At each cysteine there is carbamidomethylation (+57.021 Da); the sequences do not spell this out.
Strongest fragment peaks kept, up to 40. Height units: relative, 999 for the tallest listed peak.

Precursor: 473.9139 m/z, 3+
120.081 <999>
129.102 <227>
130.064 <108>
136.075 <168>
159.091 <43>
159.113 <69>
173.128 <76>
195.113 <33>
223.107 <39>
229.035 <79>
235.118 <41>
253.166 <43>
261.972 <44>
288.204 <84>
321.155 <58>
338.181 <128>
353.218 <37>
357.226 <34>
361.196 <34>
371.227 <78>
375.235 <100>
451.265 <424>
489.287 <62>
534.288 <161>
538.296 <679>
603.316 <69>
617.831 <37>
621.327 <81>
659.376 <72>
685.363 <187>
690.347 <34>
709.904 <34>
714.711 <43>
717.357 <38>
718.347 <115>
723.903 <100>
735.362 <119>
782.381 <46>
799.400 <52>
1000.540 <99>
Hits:
1. KLEYSNFSIRY (almost certain)
PTMs: none | Chemical formula: C66H98N16O19 | Theoretical neutral mass: 1418.7194 Da | Mass error: +0.3 ppm | Intensity explained: 69% | Organism: Homo sapiens | Neutral mass: 1418.720 Da
Peak assignments:
ion	m/z
immonium F	120.081
immonium Y	136.075
y2-17	321.155
y2	338.181
b3-18	353.218
b3	371.227
y3	451.265
b4	534.288
y4	538.296
b5-18	603.316
b5	621.327
y5	685.363
b6-18	717.357
b6-17	718.347
b6	735.362
y6-17	782.381
y6	799.400

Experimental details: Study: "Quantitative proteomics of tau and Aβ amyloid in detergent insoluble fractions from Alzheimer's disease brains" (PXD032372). The sample comes from Homo sapiens. The sample: material: frontal cortex; clinical group: Alzheimer's disease. Proteins were digested with Lys-N. The measurements used Orbitrap Eclipse as the mass spectrometer and HCD for fragmentation.